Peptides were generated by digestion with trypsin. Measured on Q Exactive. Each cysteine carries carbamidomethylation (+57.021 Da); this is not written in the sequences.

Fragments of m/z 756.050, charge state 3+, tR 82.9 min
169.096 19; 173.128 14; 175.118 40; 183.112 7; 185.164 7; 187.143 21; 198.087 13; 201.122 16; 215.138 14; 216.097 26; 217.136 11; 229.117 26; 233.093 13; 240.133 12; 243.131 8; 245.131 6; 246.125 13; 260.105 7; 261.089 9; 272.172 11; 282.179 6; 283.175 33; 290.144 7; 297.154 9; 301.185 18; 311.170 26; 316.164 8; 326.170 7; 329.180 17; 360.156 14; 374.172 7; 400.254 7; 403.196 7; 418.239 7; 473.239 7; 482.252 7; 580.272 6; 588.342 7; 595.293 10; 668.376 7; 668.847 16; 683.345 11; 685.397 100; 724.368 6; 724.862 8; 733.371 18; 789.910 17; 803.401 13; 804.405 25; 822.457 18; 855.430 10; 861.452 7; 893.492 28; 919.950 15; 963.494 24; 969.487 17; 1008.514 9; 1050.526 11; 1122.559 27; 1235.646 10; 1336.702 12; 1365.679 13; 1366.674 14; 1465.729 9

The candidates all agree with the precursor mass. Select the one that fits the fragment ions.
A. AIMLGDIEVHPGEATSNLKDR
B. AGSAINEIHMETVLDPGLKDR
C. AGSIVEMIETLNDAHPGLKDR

Answer: C, AGSIVEMIETLNDAHPGLKDR.

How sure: 99%
Peak labels:
175.118 → y1 +R
290.144 → y2 +D
418.239 → y3 +K
588.342 → y5 +GL
685.397 → y6 +P
822.457 → y7 +H
893.492 → y8 +A
1008.514 → y9 +D
1122.559 → y10 +N
1235.646 → y11 +L
1336.702 → y12 +T
668.847 → y12^2
1465.729 → y13 +E
733.371 → y13^2
789.910 → y14^2 +I
855.430 → y15^2 +M
919.950 → y16^2 +E
969.487 → y17^2 +V
216.097 → b3 +AGS
329.180 → b4 +I
668.376 → y6-NH3
724.368 → y13-H2O^2
724.862 → y13-NH3^2
198.087 → b3-H2O
311.170 → b4-H2O
301.185 → a4
173.128 → int. SI-CO
183.112 → int. SI-H2O
187.143 → int. TL-CO
201.122 → int. SI
215.138 → int. TL
217.136 → int. MI-CO
229.117 → int. VE
233.093 → int. EM-CO
243.131 → int. IE
245.131 → int. MI
261.089 → int. EM
360.156 → int. VEM
374.172 → int. EMI
473.239 → int. IVEM